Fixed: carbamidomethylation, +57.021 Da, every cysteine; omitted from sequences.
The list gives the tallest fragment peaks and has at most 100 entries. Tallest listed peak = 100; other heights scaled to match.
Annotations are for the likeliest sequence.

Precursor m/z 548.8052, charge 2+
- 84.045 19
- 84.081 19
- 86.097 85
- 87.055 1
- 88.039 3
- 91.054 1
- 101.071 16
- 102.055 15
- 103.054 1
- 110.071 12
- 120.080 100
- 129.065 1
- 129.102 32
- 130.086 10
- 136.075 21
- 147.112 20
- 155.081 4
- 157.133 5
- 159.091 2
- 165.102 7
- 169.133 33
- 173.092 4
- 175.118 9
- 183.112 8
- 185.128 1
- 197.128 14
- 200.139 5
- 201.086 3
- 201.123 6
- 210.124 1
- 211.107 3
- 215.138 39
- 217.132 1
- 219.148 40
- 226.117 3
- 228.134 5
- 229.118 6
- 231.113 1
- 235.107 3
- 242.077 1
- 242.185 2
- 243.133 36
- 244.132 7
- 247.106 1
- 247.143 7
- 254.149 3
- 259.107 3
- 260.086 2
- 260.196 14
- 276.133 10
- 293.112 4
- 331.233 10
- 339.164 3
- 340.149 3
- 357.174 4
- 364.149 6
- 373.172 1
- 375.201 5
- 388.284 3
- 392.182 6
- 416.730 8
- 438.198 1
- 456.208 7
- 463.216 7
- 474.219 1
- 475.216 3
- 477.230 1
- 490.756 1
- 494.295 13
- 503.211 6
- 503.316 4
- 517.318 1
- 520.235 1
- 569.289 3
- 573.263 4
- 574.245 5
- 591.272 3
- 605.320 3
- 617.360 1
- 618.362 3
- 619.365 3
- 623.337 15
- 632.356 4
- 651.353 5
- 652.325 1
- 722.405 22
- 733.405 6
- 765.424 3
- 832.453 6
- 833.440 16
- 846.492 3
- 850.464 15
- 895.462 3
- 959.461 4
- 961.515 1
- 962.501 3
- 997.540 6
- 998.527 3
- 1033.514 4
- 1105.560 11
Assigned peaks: 147.112 -> y1, 260.196 -> y2, 331.233 -> y3, 494.295 -> y4, 623.337 -> y5, 722.405 -> y6, 850.464 -> y7, 997.540 -> y8, 247.143 -> b2, 375.201 -> b3, 129.102 -> y1-H2O, 130.086 -> y1-NH3, 242.185 -> y2-H2O, 832.453 -> y7-H2O, 833.440 -> y7-NH3, 416.730 -> y7-H2O++, 490.756 -> y8-NH3++, 219.148 -> a2, 157.133 -> internal-AL-CO, 185.128 -> internal-AL, 200.139 -> internal-QV-CO, 201.123 -> internal-VE-CO, 211.107 -> internal-VE-H2O, 228.134 -> internal-QV, 229.118 -> internal-VE, 235.107 -> internal-YA, 276.133 -> internal-FQ, 293.112 -> internal-EY, 339.164 -> internal-QVE-H2O, 357.174 -> internal-QVE, 364.149 -> internal-EYA, 392.182 -> internal-VEY, 463.216 -> internal-VEYA, 477.230 -> internal-EYAL, 520.235 -> internal-QVEY, 84.045 -> immonium E-H2O, 84.081 -> immonium K-NH3, 86.097 -> immonium L/I, 101.071 -> immonium Q, 102.055 -> immonium E, 120.080 -> immonium F, 136.075 -> immonium Y
Proposed sequence: VFQVEYALK (confident)
PTMs: none
Chemical formula: C53H81N11O14
Precursor mass error: -0.5 ppm
Matched intensity: 65%
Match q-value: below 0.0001

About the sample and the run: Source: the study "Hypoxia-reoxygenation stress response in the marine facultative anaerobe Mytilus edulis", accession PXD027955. The sample was taken from Mytilus edulis. Proteolysis: trypsin. Spectrometer: Q Exactive.